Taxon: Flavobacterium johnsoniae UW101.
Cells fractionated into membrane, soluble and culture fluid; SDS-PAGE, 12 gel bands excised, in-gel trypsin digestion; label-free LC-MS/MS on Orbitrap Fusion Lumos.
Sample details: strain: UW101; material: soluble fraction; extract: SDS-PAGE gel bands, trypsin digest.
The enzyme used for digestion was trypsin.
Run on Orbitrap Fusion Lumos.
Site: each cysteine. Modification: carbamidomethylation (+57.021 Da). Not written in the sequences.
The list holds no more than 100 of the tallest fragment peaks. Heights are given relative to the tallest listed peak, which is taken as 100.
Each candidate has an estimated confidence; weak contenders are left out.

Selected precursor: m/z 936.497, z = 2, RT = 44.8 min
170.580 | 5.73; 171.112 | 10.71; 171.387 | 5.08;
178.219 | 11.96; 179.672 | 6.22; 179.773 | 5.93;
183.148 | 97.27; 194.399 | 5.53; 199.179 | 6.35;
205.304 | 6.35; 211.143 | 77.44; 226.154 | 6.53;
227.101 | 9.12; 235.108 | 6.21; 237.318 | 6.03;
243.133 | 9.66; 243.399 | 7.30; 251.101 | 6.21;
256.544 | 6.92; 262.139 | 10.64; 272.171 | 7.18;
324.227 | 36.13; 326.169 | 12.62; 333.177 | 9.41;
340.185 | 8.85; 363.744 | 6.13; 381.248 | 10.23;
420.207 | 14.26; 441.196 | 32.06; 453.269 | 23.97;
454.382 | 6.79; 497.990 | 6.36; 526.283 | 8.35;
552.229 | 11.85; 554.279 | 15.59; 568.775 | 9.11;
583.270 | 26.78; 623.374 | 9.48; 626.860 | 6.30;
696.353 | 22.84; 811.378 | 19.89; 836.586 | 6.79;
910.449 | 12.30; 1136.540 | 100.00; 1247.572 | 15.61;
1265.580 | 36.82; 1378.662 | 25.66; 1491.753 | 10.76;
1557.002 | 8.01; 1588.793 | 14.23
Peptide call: GLIPIIEPEVDIYSADK - 0.99
Mods: none
Theoretical neutral mass: 1870.9928 Da
Order not fixed by the main ion series: G1-L2, P8-E9, D16-K17
Peaks accounted for: y2 = 262.139; y3 = 333.177; y4 = 420.207; y5 = 583.270; y6 = 696.353; y7 = 811.378; y8 = 910.449; y10 = 1136.540; y10 2+ = 568.775; y11 = 1265.580; y12 = 1378.662; y13 = 1491.753; y14 = 1588.793; b2 = 171.112; b4 = 381.248; y11-H2O = 1247.572; IP-CO internal = 183.148; IP internal = 211.143; EP internal = 227.101; IE internal = 243.133; YS internal = 251.101; LIP internal = 324.227; PEV internal = 326.169; IEP internal = 340.185; PEVD internal = 441.196; PIIE internal = 453.269; PEVDI internal = 554.279